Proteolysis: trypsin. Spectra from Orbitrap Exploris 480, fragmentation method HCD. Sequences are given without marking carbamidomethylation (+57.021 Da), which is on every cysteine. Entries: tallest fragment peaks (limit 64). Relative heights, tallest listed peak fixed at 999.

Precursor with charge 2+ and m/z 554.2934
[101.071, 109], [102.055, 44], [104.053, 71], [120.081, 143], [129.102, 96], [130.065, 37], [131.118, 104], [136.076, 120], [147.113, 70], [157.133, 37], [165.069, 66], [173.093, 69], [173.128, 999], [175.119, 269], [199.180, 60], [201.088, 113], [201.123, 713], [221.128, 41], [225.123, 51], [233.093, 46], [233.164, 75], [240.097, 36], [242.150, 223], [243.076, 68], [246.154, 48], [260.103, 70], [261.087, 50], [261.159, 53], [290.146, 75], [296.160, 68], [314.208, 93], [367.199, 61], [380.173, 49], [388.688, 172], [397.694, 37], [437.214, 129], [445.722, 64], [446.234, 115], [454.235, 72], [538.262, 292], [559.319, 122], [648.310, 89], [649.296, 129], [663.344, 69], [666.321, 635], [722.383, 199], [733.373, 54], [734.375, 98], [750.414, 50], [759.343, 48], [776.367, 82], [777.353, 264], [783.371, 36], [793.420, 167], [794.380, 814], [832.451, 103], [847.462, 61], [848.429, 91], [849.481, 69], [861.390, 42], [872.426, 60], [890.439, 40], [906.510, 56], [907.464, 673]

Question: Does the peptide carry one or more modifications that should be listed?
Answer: The answer is no.

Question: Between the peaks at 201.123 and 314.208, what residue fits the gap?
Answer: They sit 113.085 apart, and that matches leucine or isoleucine (L/I) (residue mass 113.084).

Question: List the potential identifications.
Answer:
- SLLQQTFDR, 0.95

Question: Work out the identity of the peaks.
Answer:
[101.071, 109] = Imm-Q, [102.055, 44] = none, [104.053, 71] = none, [120.081, 143] = Imm-F, [129.102, 96] = none, [130.065, 37] = none, [131.118, 104] = none, [136.076, 120] = none, [147.113, 70] = none, [157.133, 37] = none, [165.069, 66] = none, [173.093, 69] = none, [173.128, 999] = a2, [175.119, 269] = y1, [199.180, 60] = none, [201.088, 113] = none, [201.123, 713] = b2, [221.128, 41] = none, [225.123, 51] = none, [233.093, 46] = none, [233.164, 75] = none, [240.097, 36] = none, [242.150, 223] = internal-LQ, [243.076, 68] = none, [246.154, 48] = none, [260.103, 70] = none, [261.087, 50] = none, [261.159, 53] = none, [290.146, 75] = y2, [296.160, 68] = none, [314.208, 93] = b3, [367.199, 61] = none, [380.173, 49] = none, [388.688, 172] = y6-H2O++, [397.694, 37] = y6++, [437.214, 129] = y3, [445.722, 64] = y7-NH3++, [446.234, 115] = none, [454.235, 72] = y7++, [538.262, 292] = y4, [559.319, 122] = none, [648.310, 89] = y5-H2O, [649.296, 129] = y5-NH3, [663.344, 69] = none, [666.321, 635] = y5, [722.383, 199] = none, [733.373, 54] = none, [734.375, 98] = none, [750.414, 50] = none, [759.343, 48] = none, [776.367, 82] = y6-H2O, [777.353, 264] = y6-NH3, [783.371, 36] = none, [793.420, 167] = none, [794.380, 814] = y6, [832.451, 103] = none, [847.462, 61] = none, [848.429, 91] = none, [849.481, 69] = none, [861.390, 42] = none, [872.426, 60] = none, [890.439, 40] = y7-NH3, [906.510, 56] = none, [907.464, 673] = y7
Further peaks fit a co-eluting peptide: EALAYIAEAR (2+, m/z 553.80): 201.09 = b2; 246.15 = y2; 446.23 = y4; 559.32 = y5; 722.38 = y6; 793.42 = y7; 906.51 = y8